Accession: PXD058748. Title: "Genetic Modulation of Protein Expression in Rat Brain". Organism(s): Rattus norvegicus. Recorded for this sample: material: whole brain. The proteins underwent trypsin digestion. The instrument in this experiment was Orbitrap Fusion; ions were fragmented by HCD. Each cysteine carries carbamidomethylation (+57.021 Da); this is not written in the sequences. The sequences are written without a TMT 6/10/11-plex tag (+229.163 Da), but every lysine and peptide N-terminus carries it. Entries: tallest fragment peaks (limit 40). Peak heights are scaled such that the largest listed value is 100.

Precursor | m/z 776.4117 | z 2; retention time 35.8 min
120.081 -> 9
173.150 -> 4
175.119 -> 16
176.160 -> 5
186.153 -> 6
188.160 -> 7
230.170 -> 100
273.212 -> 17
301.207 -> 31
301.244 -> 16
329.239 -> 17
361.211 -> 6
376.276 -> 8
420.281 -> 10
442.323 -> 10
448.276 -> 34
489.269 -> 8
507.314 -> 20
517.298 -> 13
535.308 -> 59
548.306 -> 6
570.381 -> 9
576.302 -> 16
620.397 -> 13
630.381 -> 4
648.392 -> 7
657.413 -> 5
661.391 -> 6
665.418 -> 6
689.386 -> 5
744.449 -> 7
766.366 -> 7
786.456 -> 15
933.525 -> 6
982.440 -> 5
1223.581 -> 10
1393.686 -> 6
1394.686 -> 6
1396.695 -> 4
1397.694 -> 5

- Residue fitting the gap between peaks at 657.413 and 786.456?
  It works out to 129.043, which fits glutamate (E) (residue mass 129.043).

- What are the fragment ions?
  - 175.119: y1
- 766.366: y6
- 982.440: y8
- 1223.581: y10
- 329.239: b1
- 442.323: b2
- 570.381: b3
- 657.413: b4
- 786.456: b5
- 933.525: b6
- 301.244: a1
- 120.081: imm F
- 230.170: cleaved tag

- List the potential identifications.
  {"VLQSEFCNAVR": "99%"}